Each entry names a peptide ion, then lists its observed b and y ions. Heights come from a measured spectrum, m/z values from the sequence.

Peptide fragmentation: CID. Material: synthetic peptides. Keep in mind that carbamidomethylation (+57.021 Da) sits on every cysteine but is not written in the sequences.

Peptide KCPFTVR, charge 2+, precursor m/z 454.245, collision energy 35
175.119/3 [y1+]
274.187/1 [y2+]
289.133/17 [b2+]
310.182/1 [y5++]
367.189/1 [b6++]
375.235/2 [y3+]
386.186/1 [b3+]
390.197/32 [y6++]
522.303/3 [y4+]
533.254/1 [b4+]
619.356/100 [y5+]
634.302/1 [b5+]
733.370/2 [b6+]
779.387/51 [y6+]

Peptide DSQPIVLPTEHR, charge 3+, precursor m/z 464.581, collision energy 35
175.119/19 [y1+]
203.066/33 [b2+]
221.114/1 [y3++]
271.638/1 [y4++]
312.178/6 [y2+]
320.164/49 [y5++]
331.125/37 [b3+]
376.706/51 [y6++]
426.240/49 [y7++]
428.178/5 [b4+]
441.220/6 [y3+]
482.782/21 [y8++]
541.262/7 [b5+]
542.268/6 [y4+]
595.338/100 [y10++]
609.312/3 [b11++]
638.854/6 [y11++]
639.321/56 [y5+]
640.330/38 [b6+]
752.405/7 [y6+]
753.414/10 [b7+]
851.473/8 [y7+]
964.557/1 [y8+]
1080.557/1 [b10+]

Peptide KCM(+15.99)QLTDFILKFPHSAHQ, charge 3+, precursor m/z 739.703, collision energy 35
284.135/13 [y2+]
289.133/3 [b2+]
290.135/4 [y5++]
339.159/1 [b5++]
355.172/6 [y3+]
389.683/4 [b6++]
412.196/7 [y7++]
436.168/2 [b3+]
442.204/8 [y4+]
447.196/5 [b7++]
476.243/7 [y8++]
520.731/7 [b8++]
532.785/6 [y9++]
564.227/17 [b4+]
577.273/8 [b9++]
579.263/14 [y5+]
589.327/8 [y10++]
662.862/15 [y11++]
676.316/69 [y6+]
677.311/31 [b5+]
697.862/9 [b11++]
720.375/25 [y12++]
771.396/30 [b12++]
778.359/3 [b6+]
823.385/39 [y7+]
827.441/5 [y14++]
888.452/22 [b14++]
891.470/11 [y15++]
893.386/21 [b7+]
931.968/8 [b15++]
951.480/30 [y8+]
964.988/7 [y16++]
967.487/24 [b16++]
1036.016/100 [b17++]
1040.454/11 [b8+]
1045.003/45 [y17++]
1064.564/12 [y9+]
1153.538/19 [b9+]
1177.648/2 [y10+]
1266.622/15 [b10+]
1324.716/1 [y11+]
1394.717/2 [b11+]
1540.791/1 [y13+]